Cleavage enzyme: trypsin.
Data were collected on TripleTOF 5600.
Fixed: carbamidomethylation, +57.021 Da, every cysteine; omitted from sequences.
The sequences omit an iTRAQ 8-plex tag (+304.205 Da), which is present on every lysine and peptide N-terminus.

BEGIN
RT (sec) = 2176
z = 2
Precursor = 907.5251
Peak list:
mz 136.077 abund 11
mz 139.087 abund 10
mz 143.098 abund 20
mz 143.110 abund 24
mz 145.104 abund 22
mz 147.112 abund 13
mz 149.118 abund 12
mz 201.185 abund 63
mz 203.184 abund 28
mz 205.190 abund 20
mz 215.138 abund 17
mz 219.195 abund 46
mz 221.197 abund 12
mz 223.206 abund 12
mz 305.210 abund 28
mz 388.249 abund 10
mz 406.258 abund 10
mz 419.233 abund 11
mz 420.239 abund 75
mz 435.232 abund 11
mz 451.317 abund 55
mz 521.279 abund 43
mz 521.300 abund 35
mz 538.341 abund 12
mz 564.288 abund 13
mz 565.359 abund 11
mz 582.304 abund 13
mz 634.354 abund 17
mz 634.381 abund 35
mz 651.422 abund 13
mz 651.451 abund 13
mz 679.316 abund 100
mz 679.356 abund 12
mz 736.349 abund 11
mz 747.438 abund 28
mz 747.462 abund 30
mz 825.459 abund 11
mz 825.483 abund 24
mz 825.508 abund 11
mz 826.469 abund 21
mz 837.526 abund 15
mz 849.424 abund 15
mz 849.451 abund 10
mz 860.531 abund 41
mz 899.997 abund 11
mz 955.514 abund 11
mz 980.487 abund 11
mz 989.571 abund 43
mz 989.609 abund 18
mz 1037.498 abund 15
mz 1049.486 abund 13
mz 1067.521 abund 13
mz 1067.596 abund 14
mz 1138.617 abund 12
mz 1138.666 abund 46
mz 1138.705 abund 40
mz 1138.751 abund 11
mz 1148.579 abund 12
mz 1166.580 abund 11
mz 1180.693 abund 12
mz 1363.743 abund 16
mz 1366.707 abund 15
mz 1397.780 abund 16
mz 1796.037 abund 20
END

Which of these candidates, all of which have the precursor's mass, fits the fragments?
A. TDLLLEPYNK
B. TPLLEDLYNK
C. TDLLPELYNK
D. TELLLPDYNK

(A)

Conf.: very high
Fragment annotation: 451.317 y1, 565.359 y2, 825.483 y4, 1067.596 y6, 1180.693 y7, 406.258 b1, 521.279 b2, 634.381 b3, 747.462 b4, 860.531 b5, 989.571 b6, 1363.743 b9, 136.077 Y immonium, 305.210 cleaved tag